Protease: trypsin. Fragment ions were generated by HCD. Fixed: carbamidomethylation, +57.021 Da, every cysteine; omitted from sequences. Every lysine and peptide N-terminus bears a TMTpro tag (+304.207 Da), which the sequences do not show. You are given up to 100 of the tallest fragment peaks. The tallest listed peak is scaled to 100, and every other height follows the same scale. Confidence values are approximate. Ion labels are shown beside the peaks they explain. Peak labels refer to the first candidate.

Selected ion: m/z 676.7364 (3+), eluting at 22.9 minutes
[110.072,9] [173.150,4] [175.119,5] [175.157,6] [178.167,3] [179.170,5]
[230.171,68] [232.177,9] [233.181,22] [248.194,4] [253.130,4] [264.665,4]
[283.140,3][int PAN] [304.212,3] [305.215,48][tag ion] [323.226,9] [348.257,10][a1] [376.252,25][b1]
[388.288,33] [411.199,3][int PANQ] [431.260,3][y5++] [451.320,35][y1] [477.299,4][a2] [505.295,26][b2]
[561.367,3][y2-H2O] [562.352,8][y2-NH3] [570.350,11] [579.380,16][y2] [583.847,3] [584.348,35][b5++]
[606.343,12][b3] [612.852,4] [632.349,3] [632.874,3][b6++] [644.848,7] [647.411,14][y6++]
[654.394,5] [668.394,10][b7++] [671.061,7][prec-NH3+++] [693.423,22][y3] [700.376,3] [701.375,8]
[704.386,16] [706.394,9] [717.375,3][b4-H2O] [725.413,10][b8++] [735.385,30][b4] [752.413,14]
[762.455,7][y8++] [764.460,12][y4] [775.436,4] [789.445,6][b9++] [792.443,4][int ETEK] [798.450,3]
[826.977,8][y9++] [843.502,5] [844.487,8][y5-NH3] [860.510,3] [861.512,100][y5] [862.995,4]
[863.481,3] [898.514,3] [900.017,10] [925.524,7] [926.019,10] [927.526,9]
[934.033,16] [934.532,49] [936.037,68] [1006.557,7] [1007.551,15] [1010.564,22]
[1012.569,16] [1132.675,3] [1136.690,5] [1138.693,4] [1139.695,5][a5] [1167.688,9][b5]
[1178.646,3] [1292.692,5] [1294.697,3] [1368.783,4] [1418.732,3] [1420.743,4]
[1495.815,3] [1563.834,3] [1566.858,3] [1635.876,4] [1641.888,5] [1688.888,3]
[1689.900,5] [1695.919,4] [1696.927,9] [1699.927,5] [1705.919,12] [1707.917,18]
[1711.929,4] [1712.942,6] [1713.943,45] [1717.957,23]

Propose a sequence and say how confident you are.
AETEKPANQK
P(correct): 0.99

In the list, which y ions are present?
y1, y2, y3, y4, y5, y6, y8 and y9.

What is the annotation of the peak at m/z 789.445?
m/z 789.445 is b9++: the first 9 residues (AETEKPANQ), charge 2+.

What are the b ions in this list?
b1, b2, b3, b4, b5, b6, b7, b8 and b9.

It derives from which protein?
Probable RNA-binding protein 19 (RBM19, Q9Y4C8, Homo sapiens), residues 279 to 288.